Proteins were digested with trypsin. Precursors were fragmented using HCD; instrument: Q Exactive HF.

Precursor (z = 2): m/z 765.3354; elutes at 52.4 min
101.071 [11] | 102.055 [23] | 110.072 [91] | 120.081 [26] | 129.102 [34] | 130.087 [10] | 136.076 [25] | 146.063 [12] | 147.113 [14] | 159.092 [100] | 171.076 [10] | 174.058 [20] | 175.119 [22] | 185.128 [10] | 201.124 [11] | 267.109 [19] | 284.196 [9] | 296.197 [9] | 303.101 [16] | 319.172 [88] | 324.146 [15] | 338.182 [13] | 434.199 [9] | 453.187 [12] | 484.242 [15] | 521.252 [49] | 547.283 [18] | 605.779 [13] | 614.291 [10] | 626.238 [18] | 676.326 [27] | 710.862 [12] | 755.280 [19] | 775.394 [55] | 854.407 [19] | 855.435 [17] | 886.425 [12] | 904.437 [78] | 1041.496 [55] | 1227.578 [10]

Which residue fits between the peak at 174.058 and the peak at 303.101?
The difference is 129.043, which corresponds to glutamate (E), residue mass 129.043.

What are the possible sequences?
1) [Acetyl]-MEWHEVELDGSR | 0.90

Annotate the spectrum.
175.12 -> y1+ +R | 319.17 -> y3+ +GS | 434.20 -> y4+ +D | 547.28 -> y5+ +L | 676.33 -> y6+ +E | 775.39 -> y7+ +V | 904.44 -> y8+ +E | 1041.50 -> y9+ +H | 521.25 -> y9++ | 1227.58 -> y10+ +W | 614.29 -> y10++ | 174.06 -> b1+ +[Acetyl]-M | 303.10 -> b2+ +E | 626.24 -> b4+ +WH | 755.28 -> b5+ +E | 886.43 -> y8-H2O+ | 605.78 -> y10-NH3++ | 146.06 -> a1+ | 267.11 -> internal HE | 324.15 -> internal WH | 453.19 -> internal EWH | 102.06 -> Imm-E | 110.07 -> Imm-H | 159.09 -> Imm-W

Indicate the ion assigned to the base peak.
m/z 159.092 represents Imm-W, namely the immonium ion of tryptophan.

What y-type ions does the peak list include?
y1, y3, y4, y5, y6, y7, y8, y9 and y10.

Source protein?
Protein ELYS homolog (Elys, Q9VWE6), residues 1 to 12.

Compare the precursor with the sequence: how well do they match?
With a calculated m/z of 765.3381, the error comes to -3.5 ppm.